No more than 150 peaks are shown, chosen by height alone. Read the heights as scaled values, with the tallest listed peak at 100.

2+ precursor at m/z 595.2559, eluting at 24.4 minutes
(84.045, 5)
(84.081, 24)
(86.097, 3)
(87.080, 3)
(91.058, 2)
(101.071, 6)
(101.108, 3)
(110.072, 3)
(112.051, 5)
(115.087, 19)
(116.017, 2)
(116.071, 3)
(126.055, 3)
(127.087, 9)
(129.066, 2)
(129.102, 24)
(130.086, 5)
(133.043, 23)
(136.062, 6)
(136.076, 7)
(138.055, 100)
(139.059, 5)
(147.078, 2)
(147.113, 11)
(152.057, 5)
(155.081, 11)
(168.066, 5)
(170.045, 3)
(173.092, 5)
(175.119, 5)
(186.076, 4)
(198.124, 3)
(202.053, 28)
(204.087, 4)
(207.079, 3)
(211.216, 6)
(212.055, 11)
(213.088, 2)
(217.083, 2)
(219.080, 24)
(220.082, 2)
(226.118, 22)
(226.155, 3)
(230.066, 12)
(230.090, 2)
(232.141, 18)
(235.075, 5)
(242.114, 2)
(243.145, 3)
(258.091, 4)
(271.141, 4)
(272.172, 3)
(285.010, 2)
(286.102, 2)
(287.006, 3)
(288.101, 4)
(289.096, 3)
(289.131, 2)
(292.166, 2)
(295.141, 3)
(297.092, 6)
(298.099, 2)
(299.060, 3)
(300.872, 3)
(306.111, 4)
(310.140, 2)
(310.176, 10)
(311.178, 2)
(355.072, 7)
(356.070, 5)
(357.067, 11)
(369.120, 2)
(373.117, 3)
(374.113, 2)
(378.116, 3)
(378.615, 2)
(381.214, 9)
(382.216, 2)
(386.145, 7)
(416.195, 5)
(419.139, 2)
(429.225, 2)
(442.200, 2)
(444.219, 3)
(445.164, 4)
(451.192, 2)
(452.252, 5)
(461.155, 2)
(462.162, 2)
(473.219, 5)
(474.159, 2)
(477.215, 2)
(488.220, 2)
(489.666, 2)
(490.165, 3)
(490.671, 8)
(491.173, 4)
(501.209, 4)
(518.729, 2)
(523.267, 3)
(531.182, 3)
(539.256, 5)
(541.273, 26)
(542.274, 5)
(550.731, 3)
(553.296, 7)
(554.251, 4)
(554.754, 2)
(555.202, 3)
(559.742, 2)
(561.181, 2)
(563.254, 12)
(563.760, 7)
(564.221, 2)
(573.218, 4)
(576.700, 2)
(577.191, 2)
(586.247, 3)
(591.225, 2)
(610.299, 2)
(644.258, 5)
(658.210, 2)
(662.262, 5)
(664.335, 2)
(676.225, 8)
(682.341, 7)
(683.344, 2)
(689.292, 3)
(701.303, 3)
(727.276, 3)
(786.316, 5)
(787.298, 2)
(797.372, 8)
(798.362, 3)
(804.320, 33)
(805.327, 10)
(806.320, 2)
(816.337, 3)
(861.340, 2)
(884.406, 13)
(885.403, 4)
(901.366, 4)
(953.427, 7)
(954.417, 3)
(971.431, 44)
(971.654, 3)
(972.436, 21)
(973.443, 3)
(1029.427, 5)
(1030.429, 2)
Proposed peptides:
#1 AM(+15.99)SSN(+0.98)ETAAYK	secure, 99%
PTMs: oxidation on M2 and deamidation on N5; Formula: C48H76N12O21S; Precursor mass error: +0.3 ppm; Explained intensity: 33%; Bond coverage: 10 of 10; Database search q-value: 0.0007; Observed mass: 1188.497 Da; Stretches of unproven order: none
Labelled peaks: 147.11 y1, 310.18 y2, 381.21 y3, 452.25 y4, 553.30 y5, 682.34 y6, 797.37 y7, 884.41 y8, 971.43 y9, 559.74 y10++, 219.08 b2, 306.11 b3, 129.10 y1-H2O, 130.09 y1-NH3, 292.17 y2-H2O, 664.34 y6-H2O, 953.43 y9-H2O, 954.42 y9-NH3, 477.22 y9-H2O++, 550.73 y10-H2O++, 155.08 b2-CH4SO, 242.11 b3-CH4SO, 288.10 b3-H2O, 490.17 b5-H2O, 573.22 b6-CH4SO, 816.34 b9-CH4SO, 563.25 parent-CH4SO++, 586.25 parent-H2O++, 419.14 internal SSN(+0.98)E, 84.05 imm E-H2O, 84.08 imm K-NH3, 101.11 imm K, 136.08 imm Y, 220.08 b2 isotope, 311.18 y2 isotope, 382.22 y3 isotope, 563.76 parent-CH4SO++ isotope, 683.34 y6 isotope, 885.40 y8 isotope, 972.44 y9 isotope, 973.44 y9 2nd isotope

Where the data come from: Sample organism: Cricetulus griseus. Sample conditions: strain: CHO cells; material: cells; extract: cell surface capture N-glycopeptides (biotin hydrazide, streptavidin, PNGaseF release). Proteins were proteolysed with trypsin. MS/MS acquired on Q Exactive HF-X.